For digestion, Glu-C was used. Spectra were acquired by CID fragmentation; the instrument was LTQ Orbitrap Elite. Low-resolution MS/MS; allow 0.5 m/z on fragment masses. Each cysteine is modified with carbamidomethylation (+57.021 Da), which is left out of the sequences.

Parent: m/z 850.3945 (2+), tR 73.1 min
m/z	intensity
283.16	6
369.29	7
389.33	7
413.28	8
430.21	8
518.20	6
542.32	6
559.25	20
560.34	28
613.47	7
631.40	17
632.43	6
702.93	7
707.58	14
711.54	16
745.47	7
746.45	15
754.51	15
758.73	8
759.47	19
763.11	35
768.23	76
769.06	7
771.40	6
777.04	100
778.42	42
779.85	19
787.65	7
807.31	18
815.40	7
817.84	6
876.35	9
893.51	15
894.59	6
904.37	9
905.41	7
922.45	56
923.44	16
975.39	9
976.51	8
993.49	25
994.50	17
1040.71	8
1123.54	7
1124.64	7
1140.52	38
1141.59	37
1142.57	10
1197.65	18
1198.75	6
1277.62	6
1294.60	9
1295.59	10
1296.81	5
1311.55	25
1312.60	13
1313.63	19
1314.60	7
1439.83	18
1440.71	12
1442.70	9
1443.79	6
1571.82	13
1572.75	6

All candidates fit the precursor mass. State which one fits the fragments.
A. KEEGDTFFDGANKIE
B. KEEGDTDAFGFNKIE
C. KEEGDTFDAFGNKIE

Result: C, KEEGDTFDAFGNKIE.

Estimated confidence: secure, 99%
Fragment assignments:
369.29: b3-18
389.33: y3
559.25: b5
560.34: y5
707.58: y6
777.04: b14(2+)
778.42: y7
807.31: b7
893.51: y8
894.59: y8 13C
904.37: b8-18
922.45: b8
923.44: b8 13C
975.39: b9-18
993.49: b9
994.50: b9 13C
1040.71: y9
1140.52: b10
1141.59: y10
1142.57: y10 13C
1197.65: b11
1198.75: b11 13C
1294.60: b12-17
1295.59: y12-18
1311.55: b12
1312.60: b12 13C
1313.63: y12
1314.60: y12 13C
1439.83: b13
1440.71: b13 13C
1442.70: y13
1443.79: y13 13C
1571.82: y14
1572.75: y14 13C